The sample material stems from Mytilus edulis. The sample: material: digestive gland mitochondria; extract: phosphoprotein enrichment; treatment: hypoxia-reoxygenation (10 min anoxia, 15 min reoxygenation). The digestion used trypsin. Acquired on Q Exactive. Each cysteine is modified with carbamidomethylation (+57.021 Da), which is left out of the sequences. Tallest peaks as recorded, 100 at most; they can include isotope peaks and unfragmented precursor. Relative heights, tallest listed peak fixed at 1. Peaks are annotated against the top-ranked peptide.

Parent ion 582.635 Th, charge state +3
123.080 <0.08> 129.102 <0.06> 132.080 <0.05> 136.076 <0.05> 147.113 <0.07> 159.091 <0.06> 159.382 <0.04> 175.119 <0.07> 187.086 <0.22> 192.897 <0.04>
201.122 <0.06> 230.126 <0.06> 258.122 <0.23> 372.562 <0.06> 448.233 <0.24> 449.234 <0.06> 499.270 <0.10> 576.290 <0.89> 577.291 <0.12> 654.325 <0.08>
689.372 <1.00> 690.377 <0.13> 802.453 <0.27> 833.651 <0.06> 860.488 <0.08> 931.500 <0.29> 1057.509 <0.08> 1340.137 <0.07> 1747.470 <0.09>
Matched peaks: 175.119 [y1 +R]; 448.233 [y3 +CL]; 576.290 [y4 +Q]; 689.372 [y5 +I]; 802.453 [y6 +I]; 931.500 [y7 +E]; 258.122 [b2 +AW]; 1057.509 [b9]; 230.126 [a2]; 201.122 [internal-LS]; 159.091 [immonium W]; 449.234 [y3 13C]; 577.291 [y4 13C]; 690.377 [y5 13C]
Peptide candidates:
1. AWLSDLEEIIQCLR (firm)
Modifications: only the fixed ones; Backbone bonds with an ion: 7 of 13; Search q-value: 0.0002